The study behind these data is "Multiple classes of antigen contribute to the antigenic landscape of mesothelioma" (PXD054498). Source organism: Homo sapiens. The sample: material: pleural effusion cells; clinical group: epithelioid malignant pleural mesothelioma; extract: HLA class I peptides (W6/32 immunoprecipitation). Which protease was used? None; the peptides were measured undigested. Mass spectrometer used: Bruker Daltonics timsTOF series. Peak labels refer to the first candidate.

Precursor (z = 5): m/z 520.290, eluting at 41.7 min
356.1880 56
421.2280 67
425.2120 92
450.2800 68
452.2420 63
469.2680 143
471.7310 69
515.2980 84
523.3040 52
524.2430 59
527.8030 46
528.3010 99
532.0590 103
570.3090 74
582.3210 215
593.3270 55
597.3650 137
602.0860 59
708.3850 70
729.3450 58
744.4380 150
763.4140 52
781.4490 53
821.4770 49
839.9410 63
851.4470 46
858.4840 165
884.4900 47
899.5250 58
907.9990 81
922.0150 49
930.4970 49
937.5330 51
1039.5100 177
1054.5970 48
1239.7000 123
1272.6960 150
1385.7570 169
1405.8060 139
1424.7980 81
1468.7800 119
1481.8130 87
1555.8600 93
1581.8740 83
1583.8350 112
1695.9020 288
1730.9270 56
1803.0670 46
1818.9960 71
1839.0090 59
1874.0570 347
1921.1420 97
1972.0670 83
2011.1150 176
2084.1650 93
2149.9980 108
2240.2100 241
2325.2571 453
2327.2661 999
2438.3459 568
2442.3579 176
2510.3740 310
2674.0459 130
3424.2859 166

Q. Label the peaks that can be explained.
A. 356.1880 (y3+), 469.2680 (y4+), 597.3650 (y5+), 744.4380 (y6+), 858.4840 (y7+), 1054.5970 (y9+), 527.8030 (y9++), 1424.7980 (y12+), 1803.0670 (y15+), 1874.0570 (y16+), 937.5330 (y16++), 2011.1150 (y17+), 2510.3740 (y22+), 2442.3579 (b22+), 421.2280 (y7-NH3++), 763.4140 (b14-H2O++), 450.2800 (internal AHKL)

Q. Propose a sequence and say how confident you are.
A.
1. SALSDLHAHKLRVDPVNFKLLSH: secure, 99%

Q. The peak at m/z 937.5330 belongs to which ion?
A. Identity of m/z 937.5330: y16++ - the last 16 residues (AHKLRVDPVNFKLLSH), charge 2+.

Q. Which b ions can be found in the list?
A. b22.